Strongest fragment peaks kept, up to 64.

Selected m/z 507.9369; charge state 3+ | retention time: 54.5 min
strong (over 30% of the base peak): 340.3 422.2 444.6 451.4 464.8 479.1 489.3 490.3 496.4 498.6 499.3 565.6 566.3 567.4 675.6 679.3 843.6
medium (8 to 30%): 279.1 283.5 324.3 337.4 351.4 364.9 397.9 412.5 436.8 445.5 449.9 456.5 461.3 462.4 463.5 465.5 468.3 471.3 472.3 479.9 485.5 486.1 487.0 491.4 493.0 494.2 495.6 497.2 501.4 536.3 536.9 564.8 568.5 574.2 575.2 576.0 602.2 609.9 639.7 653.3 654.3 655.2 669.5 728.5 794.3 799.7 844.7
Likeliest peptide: KPILIYDIDM[Oxidation]ER
ID confidence: almost certain
PTMs: oxidation on M10
Molecular formula: C68H112N16O21S
Mass error: -1.3 ppm
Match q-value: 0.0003
Neutral mass: 1520.789 Da
Assignments: y3 (451.4) | y4 (566.3) | y5 (679.3) | y5++ (340.3) | y6 (794.3) | y6++ (397.9) | b5 (565.6) | b6 (728.5) | b6++ (364.9) | b7 (843.6) | b7++ (422.2) | b8++ (479.1) | b10++ (609.9) | y4 iso1 (567.4) | b7 iso1 (844.7)

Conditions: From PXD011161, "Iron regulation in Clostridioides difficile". The biological source of the sample is Clostridioides difficile 050-P50-2011. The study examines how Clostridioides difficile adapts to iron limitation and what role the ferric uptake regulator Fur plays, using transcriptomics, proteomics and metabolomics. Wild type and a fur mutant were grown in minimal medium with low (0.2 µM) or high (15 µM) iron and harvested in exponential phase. The sample: material: cells (cytoplasmic proteome); genotype: wild type; treatment: low iron; dose: 0.2 µM iron; time: exponential growth phase; medium: Clostridium difficile minimal medium (CDMM). Proteolysis was carried out with trypsin. Tandem mass spectra were obtained on LTQ Orbitrap Elite by means of CID fragmentation. Low-resolution MS/MS; allow 0.5 m/z on fragment masses.